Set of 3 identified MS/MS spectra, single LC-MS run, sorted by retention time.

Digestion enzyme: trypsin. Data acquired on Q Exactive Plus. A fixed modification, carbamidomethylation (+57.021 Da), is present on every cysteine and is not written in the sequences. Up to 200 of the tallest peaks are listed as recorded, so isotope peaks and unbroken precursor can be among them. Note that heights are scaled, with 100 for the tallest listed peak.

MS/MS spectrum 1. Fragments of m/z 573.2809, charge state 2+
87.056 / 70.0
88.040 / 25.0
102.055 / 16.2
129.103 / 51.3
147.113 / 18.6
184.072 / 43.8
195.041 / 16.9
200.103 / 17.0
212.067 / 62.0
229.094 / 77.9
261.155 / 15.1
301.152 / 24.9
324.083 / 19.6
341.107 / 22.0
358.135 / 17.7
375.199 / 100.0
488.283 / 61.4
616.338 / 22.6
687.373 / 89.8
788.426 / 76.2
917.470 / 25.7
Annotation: y_3 at 375.199 | y_6 at 687.373 | b_2 at 229.094 | y_7 at 788.426 | a_1 at 87.056 | b_2-NH3 at 212.067 | y_4 at 488.283 | y_1-H2O at 129.103 | y_8 at 917.470 | int(TAQ) at 301.152 | y_5 at 616.338 | b_3-NH3 at 341.107 | y_1 at 147.113 | b_3 at 358.135 | int(AQ) at 200.103 | imm E at 102.055 | y_2 at 261.155
Best candidate: NNETAQINNK, 0.99
Calculated mass: 1144.5473 Da
Mass error: -0.0 ppm

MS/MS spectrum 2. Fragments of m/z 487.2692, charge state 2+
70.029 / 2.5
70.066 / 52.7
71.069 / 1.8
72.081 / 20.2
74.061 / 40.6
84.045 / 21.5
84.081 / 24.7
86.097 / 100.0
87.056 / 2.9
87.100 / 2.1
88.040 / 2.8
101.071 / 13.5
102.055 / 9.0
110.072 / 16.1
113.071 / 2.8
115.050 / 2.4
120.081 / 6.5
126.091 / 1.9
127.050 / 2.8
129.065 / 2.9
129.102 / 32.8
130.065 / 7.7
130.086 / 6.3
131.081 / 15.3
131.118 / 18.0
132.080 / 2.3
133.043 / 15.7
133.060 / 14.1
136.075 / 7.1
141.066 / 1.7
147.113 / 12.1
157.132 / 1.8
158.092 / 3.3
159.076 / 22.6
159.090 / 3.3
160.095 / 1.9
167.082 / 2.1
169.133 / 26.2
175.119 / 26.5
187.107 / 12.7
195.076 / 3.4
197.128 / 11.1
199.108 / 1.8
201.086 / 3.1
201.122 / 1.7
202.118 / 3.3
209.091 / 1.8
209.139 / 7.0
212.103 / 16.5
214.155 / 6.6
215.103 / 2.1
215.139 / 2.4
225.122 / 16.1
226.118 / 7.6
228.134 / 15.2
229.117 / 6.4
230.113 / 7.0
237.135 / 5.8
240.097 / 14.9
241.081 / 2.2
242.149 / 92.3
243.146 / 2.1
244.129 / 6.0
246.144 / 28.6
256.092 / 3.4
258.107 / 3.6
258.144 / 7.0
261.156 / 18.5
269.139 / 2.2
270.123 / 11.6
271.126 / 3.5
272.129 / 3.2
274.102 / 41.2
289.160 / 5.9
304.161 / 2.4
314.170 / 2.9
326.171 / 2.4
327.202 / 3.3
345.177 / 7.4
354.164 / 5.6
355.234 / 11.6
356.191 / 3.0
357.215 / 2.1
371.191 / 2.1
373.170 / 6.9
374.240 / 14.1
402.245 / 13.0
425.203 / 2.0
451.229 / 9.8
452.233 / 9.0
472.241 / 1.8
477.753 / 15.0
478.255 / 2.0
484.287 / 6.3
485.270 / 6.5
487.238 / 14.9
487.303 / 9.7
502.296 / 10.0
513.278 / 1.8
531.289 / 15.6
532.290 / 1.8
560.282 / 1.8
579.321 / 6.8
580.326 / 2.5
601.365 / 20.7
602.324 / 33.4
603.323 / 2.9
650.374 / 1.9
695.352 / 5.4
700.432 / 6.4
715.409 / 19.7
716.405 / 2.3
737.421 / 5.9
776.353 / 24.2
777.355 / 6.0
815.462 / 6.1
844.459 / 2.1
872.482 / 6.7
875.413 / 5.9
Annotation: imm L/I at 86.097 | b_3 at 274.102 | a_1 at 74.061 | y_1-H2O at 129.102 | imm K-NH3 at 84.081 | b_2 at 159.076 | imm Q-NH3 at 84.045 | y_5 at 601.365 | imm V at 72.081 | y_2 at 261.156 | a_2 at 131.081 | y_3 at 374.240 | imm Q at 101.071 | y_1 at 147.113 | y_4 at 502.296 | a_4 at 345.177 | b_4 at 373.170 | y_8 at 872.482 | y_4-NH3 at 485.270 | y_6 at 700.432 | y_1-NH3 at 130.086 | y_4-H2O at 484.287 | y_7 at 815.462 | y_2-NH3 at 244.129 | b_3-H2O at 256.092 | int(VVQ) at 327.202 | int(QIN) at 356.191 | imm N at 87.056 | int(DVV) at 314.170 | imm D at 88.040 | imm L/I 13C at 87.100 | y_3-NH3 at 357.215 | int(GDVV) at 371.191 | y_2-H2O at 243.146 | b_5 at 472.241 | b_2-H2O at 141.066
Best candidate: TGDVVQINK, 0.99
Calculated mass: 972.5240 Da
Mass error: -0.2 ppm

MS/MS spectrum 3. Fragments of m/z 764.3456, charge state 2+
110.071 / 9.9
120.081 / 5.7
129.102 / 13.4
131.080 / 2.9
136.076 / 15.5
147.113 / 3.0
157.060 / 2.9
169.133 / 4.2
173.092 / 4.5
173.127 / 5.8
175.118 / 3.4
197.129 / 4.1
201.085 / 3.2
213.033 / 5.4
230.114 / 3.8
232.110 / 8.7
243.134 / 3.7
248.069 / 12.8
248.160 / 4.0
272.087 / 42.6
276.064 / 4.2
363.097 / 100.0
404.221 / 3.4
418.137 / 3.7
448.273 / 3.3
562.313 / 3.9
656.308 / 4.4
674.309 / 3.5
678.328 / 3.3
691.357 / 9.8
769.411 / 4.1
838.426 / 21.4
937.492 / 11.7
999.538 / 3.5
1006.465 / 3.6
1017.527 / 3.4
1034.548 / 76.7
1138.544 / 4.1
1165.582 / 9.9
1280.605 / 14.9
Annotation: b_3 at 363.097 | y_9 at 1034.548 | y_7 at 838.426 | y_11 at 1280.605 | y_1-H2O at 129.102 | b_2 at 248.069 | y_8 at 937.492 | y_10 at 1165.582 | y_6 at 691.357 | imm F at 120.081 | int(PV-CO) at 169.133 | int(CD) at 276.064 | int(PV) at 197.129 | y_2 at 248.160 | y_5 at 562.313 | int(PVFENS) at 674.309 | y_9-NH3 at 1017.527 | y_4 at 448.273 | y_1 at 147.113
Best candidate: SCDMPVFENSITK, 0.99
Calculated mass: 1526.6745 Da
Mass error: +1.4 ppm